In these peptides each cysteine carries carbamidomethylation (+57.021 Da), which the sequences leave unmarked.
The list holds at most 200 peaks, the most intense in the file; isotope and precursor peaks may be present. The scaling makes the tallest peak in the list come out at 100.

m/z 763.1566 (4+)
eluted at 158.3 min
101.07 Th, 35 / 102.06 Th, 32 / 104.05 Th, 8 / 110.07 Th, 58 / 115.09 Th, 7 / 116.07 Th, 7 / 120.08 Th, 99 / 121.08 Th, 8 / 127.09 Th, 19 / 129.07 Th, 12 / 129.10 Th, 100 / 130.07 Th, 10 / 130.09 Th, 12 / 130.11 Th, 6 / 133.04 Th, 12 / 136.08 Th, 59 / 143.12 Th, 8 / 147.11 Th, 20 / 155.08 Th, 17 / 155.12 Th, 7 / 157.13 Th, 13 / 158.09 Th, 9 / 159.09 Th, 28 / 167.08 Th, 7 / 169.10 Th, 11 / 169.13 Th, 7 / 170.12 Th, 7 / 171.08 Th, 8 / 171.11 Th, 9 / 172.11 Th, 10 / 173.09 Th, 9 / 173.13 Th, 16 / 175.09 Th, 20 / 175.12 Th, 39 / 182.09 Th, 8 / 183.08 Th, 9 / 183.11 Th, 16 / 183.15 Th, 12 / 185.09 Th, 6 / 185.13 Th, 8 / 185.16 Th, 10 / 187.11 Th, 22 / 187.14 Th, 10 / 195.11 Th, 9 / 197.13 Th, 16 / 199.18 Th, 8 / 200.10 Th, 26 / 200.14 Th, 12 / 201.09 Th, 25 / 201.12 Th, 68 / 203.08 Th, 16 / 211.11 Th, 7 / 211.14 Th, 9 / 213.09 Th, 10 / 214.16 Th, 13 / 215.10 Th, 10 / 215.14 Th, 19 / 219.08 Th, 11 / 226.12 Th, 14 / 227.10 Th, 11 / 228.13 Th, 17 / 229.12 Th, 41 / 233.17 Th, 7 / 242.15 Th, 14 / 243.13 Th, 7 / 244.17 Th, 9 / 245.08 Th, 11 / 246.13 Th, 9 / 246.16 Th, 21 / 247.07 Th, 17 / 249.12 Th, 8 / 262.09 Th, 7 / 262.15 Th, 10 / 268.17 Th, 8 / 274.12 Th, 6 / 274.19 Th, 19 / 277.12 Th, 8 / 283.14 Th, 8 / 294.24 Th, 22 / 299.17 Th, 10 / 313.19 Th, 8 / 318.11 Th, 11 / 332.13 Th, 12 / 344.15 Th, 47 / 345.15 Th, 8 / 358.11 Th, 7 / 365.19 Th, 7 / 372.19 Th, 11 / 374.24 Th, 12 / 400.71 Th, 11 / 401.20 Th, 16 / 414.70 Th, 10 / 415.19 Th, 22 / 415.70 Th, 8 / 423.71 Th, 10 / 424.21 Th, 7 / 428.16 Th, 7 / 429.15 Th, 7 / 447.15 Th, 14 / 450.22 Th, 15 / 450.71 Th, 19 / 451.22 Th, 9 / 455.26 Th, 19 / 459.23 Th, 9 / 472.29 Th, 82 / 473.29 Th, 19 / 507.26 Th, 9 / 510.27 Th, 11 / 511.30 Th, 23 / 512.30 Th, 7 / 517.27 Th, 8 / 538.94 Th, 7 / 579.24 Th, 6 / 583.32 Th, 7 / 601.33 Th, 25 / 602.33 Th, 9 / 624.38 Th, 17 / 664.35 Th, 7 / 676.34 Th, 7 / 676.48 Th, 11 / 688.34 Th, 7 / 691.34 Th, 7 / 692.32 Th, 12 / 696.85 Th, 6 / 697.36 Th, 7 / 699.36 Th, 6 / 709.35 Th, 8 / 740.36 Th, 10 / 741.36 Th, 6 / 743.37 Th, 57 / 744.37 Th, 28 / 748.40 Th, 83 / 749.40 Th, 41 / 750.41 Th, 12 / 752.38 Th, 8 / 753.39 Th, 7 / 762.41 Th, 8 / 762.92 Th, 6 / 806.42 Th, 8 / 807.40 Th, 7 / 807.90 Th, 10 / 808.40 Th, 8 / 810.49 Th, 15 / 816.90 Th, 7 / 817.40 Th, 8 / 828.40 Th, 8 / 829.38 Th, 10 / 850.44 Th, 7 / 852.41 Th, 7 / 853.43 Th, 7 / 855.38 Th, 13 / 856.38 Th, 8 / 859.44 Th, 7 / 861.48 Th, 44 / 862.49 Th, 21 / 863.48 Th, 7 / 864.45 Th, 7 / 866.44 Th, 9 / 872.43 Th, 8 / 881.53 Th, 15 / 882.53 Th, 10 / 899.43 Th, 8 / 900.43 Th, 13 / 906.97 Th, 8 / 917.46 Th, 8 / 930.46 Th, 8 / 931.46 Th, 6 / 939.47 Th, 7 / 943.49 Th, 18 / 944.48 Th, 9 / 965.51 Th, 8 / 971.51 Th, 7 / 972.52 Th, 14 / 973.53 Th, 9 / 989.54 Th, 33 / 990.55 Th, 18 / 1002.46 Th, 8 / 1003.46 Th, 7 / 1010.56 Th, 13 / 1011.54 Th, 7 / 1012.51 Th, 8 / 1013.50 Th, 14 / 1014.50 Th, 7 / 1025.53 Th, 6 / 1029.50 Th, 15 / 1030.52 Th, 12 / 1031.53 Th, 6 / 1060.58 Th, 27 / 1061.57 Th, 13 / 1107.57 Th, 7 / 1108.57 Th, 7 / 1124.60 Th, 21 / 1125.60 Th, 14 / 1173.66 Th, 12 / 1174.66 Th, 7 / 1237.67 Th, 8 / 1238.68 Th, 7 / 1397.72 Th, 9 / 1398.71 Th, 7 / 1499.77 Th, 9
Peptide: QAVHCIHAIFTNKEVQLAQIFEPLSR, 0.99
Chemical formula: C137H217N39O38S
Precursor error: +0.2 ppm
Source protein: Sister chromatid cohesion protein PDS5 homolog A (PDS5A, Q29RF7)
Location: 738-763
Stretches of unproven order: Q1-A2, H4-I6, F10-N12, K13-Q16, P23-L24
Marked peaks: imm. F (120.08), y6 (748.40), y4 (472.29), imm. H (110.07), y7 (861.48), y6 isotope (749.40), y1 (175.12), a1 (101.07), y8 (989.54), imm. E (102.06), y9 (1060.58), b2 (200.10), y5 (601.33), b7-NH3^2+ (415.19), y7 isotope (862.49), y4 isotope (473.29), y4-NH3 (455.26), b8-NH3^2+ (450.71), y8 isotope (990.55), y4-NH3^2+ (228.13), b8-H2O^2+ (450.22), y8-NH3 (972.52), b9-NH3 (1013.50), y17^2+ (1010.56), y9 isotope (1061.57), y10 (1173.66), y6 2nd isotope (750.41), b6-NH3 (692.32), imm. C(cam) (133.04), int. NKE (372.19), a2 (172.11), b7^2+ (423.71), b7-NH3 (829.38), b7-H2O^2+ (414.70), b3 (299.17), y2 (262.15), b8^2+ (459.23), b9-NH3^2+ (507.26), y1-NH3 (158.09), b15-NH3^2+ (866.44), b8-NH3^2+ isotope (451.22), y8-NH3 isotope (973.53), b2-NH3 (183.08), y5 isotope (602.33), b16-NH3^2+ (930.46), b8-H2O (899.43), b2-H2O (182.09), b6 (709.35), b9-H2O (1012.51), b7-H2O (828.40), int. QLA (313.19), b13-NH3^2+ (752.38), imm. F isotope (121.08), b14-NH3^2+ isotope (817.40), b7-NH3^2+ isotope (415.70), b9-NH3 isotope (1014.50), y10 isotope (1174.66), b6-H2O (691.34), b14-NH3^2+ (816.90), b12^2+ isotope (697.36), y5-H2O (583.32), b12-NH3^2+ (688.34), b12^2+ (696.85), b5-NH3 (579.24)

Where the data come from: This one is from Homo sapiens. The sample: material: peripheral blood mononuclear cells; treatment: inflammatory stimulation; extract: nuclear proteins; method: Q Exactive LC-MS/MS. Proteolysis: trypsin. MS2 fragmentation method: HCD.